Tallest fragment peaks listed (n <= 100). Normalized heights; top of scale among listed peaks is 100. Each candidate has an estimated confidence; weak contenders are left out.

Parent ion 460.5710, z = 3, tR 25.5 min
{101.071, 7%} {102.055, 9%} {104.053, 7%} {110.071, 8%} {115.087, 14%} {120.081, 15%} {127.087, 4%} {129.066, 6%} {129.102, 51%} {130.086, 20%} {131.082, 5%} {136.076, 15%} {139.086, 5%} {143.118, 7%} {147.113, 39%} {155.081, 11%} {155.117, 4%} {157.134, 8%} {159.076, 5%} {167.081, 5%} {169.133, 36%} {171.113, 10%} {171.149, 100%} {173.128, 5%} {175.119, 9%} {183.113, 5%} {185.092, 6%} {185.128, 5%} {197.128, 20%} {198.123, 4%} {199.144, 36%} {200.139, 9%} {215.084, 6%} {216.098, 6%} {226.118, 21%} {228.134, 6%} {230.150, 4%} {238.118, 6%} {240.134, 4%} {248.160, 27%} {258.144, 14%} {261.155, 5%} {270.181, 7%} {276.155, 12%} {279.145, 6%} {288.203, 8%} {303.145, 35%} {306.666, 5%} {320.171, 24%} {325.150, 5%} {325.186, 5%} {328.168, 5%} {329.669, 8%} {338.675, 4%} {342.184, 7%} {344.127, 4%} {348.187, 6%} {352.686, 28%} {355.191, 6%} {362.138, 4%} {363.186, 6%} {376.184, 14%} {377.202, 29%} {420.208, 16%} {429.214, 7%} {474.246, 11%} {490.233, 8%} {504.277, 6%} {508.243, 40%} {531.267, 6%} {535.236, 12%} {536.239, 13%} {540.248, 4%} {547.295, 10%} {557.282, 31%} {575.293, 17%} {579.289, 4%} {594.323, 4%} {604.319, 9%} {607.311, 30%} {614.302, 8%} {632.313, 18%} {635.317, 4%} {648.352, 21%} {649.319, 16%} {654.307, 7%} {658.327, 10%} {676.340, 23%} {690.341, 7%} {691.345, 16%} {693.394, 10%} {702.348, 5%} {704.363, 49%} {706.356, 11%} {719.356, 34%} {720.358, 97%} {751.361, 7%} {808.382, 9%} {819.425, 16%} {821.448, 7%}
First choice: YRPGTTPVMTEK
Certainty: high
Mods: none; Molecular formula: C60H98N16O19S; Error: -0.2 ppm; Share of listed intensity explained: 39%; From protein: Proteasome subunit beta (LOC115579010, A0A671XE49); Position in protein: 245-256; Species: Sparus aurata; Precursor neutral mass: 1378.691 Da
Fragment matches:
  102.055 Imm-E
  104.053 Imm-M
  129.102 y1-H2O
  130.086 y1-NH3
  136.076 Imm-Y
  147.113 y1
  258.144 y2-H2O
  276.155 y2
  279.145 b5-H2O++
  303.145 b2-NH3
  320.171 b2
  328.168 PVM internal
  329.669 b6-H2O++
  338.675 b6++
  344.127 MTE-H2O internal
  352.686 y6++
  362.138 MTE internal
  377.202 y3
  429.214 TPVM internal
  474.246 b4
  490.233 y4-H2O
  508.243 y4
  547.295 a5
  557.282 b5-H2O
  575.293 b5
  607.311 y5
  658.327 b6-H2O
  676.340 b6
  704.363 y6
Looks chimeric with: VVALDGDTK, 2+, precursor 459.25. Ions: b2 199.144, y2 248.160, b3 270.181, y3 363.186, y4 420.208, y5 535.236, y7 719.356

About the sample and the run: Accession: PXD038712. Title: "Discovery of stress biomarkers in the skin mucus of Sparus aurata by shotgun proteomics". Sample: Sparus aurata. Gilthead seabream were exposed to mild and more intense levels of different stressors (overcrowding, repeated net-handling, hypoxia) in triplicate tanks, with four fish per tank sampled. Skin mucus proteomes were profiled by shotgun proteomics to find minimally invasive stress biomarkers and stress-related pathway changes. Sample details: material: skin mucus; treatment: hypoxia. Proteins were digested with trypsin. The instrument was Q Exactive.